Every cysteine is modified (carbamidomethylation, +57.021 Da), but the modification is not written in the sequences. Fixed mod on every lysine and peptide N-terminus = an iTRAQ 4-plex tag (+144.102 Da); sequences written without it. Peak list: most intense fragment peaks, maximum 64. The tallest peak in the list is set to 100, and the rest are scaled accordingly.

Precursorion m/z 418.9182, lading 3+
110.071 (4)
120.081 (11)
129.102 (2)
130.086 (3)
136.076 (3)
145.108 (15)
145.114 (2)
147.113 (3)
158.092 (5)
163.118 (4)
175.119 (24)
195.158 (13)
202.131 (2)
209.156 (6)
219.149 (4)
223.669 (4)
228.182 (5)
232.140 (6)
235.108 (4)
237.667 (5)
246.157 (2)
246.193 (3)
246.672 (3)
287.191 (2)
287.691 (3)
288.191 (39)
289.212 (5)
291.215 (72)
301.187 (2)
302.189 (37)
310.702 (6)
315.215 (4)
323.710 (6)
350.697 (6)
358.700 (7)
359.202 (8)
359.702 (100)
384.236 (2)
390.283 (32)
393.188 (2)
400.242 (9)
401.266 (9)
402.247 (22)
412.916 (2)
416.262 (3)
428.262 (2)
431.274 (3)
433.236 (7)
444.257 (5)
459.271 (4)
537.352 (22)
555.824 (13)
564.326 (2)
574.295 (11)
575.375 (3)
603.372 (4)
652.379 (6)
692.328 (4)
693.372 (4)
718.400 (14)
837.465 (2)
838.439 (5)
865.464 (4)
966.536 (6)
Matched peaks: {"y1 +K": 291.215, "y2 +V": 390.283, "y3 +F": 537.352, "y4 +D": 652.379, "y6 +GE": 838.439, "b1++ +K": 209.156, "b2++ +G": 237.667, "b3 +E": 603.372, "b3++": 302.189, "b4 +D": 718.400, "b4++": 359.702, "b5 +F": 865.464, "b5++": 433.236, "b4-H2O++": 350.697, "a3": 575.375, "a5": 837.465, "precursor-H2O+++": 412.916, "imm F": 120.081, "tag ion": 145.108}
Proposed peptide: KGEDFVK (prob. 0.99)
Chemical formula: C49[13C]9H95N12[15N]3O15 | Theoretical neutral mass: 1253.7345 Da | Precursor mass error: -1.4 ppm | Explained intensity: 55% | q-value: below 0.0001 | Taxon: Mus musculus | Precursor neutral mass: 1253.733 Da | Order not shown by the fragments: none

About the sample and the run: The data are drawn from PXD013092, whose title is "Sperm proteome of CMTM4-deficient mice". The sample material stems from Mus musculus. Sample details: material: sperm; itraq mix: Cmtm4 knockout and wild type. Protease used: trypsin. Measurements were performed with Q Exactive as the instrument.